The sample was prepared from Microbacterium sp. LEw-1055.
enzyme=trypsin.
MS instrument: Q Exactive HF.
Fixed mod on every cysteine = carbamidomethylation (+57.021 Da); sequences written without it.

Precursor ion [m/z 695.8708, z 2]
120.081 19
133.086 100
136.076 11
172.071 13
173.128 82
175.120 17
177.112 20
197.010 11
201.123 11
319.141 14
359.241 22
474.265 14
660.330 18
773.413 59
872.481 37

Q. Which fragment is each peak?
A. 173.128 -> a2, 773.413 -> y7, 872.481 -> y8, 359.241 -> y3, 120.081 -> Imm-F, 660.330 -> y6, 175.120 -> y1, 474.265 -> y4, 319.141 -> internal-GNF, 172.071 -> internal-GN, 201.123 -> b2

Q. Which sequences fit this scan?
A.
  SLGNFVLADDALR - secure

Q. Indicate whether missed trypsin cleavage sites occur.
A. Zero.